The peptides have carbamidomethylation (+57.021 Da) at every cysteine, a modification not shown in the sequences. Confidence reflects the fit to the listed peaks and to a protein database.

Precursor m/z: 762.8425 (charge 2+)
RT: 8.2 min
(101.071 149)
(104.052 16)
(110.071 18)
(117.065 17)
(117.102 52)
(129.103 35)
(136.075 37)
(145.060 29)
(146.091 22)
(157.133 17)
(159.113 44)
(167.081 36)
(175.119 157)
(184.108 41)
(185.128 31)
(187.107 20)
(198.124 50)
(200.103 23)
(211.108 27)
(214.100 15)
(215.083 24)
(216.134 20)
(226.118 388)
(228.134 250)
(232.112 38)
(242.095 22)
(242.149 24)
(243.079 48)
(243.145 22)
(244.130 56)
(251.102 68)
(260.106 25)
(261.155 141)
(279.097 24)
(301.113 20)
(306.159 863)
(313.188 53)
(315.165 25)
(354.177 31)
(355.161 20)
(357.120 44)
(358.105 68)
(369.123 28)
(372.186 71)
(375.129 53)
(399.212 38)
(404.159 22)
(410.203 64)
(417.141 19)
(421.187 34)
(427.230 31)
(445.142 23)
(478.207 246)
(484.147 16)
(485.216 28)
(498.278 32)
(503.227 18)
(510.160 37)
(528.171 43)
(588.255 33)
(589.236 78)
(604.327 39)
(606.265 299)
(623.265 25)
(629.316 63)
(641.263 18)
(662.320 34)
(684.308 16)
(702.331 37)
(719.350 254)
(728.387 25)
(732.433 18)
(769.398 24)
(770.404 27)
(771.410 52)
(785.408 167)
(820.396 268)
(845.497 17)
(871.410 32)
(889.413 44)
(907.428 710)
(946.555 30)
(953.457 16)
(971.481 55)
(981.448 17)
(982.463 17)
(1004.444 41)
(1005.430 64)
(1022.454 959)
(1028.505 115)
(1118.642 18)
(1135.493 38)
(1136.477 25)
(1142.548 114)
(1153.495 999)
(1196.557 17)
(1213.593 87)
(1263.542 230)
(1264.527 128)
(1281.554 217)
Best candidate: GSVQMDSTLQGDMR
Confidence in the match: very high
Lower-ranked matches: nothing close
Mods: none
Monoisotopic mass: 1523.6708 Da
Error: -0.2 ppm
Explained intensity: 75%
Bond coverage: 12 of 13
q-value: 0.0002
Observed mass: 1523.670 Da
Order not fixed by the main ion series: G1-S2
Identified fragments: {"y10": 1153.495, "y9": 1022.454, "y2": 306.159, "y8": 907.428, "b3-H2O": 226.118, "y5": 606.265, "y7": 820.396, "y6": 719.350, "int. VQ": 228.134, "y4": 478.207, "y11-H2O": 1263.542, "y11": 1281.554, "y1": 175.119, "imm(Q)": 101.071, "y11-NH3": 1264.527, "y5-NH3": 589.236, "b4": 372.186, "y9-NH3": 1005.430, "b3": 244.130, "y8-H2O": 889.413, "int. SV-CO": 159.113, "y9-H2O": 1004.444, "y10-H2O": 1135.493, "int. QM-CO": 232.112, "y3": 421.187, "y5-H2O": 588.255, "b4-H2O": 354.177, "b2": 145.060, "b5-H2O": 485.216, "int. QM": 260.106, "y10-NH3": 1136.477, "int. SVQ": 315.165, "int. LQ": 242.149, "y3-NH3": 404.159, "int. SV": 187.107, "int. QGD": 301.113, "b4-NH3": 355.161, "a3": 216.134, "b5": 503.227, "a2": 117.065, "imm(M)": 104.052}

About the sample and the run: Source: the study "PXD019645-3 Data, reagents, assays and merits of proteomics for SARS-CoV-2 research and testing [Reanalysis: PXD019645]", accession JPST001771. Conditions of this sample: material: cells. The protein sample was treated with trypsin for digestion. Which instrument? Orbitrap Fusion Lumos.